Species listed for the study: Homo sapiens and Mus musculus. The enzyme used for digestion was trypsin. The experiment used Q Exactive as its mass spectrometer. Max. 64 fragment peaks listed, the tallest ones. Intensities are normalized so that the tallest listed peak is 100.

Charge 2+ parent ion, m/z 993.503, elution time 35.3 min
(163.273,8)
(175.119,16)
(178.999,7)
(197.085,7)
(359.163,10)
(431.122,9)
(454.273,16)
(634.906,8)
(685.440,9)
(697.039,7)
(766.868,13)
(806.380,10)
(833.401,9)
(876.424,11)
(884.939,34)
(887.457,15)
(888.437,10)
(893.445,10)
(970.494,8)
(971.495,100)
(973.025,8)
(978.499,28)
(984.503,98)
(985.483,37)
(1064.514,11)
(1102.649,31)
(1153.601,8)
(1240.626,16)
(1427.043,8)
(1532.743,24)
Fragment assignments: 175.119 is y1 +R | 833.401 is y8 | 1532.743 is y15 | 766.868 is y15^2 | 893.445 is y17^2 +PR | 454.273 is b4 | 1153.601 is b11 | 1240.626 is b12 +S | 359.163 is y3-NH3 | 884.939 is y17-NH3^2 | 978.499 is b9-NH3 | 984.503 is precursor-H2O^2
Proposed sequence: VTPRPQQTSASSPSSVNSR (strong, 90%)
Mods: none; Monoisotopic mass: 1984.9926 Da; Share of listed intensity explained: 48%; Cleavages seen: 5 of 18; Neutral mass: 1984.991 Da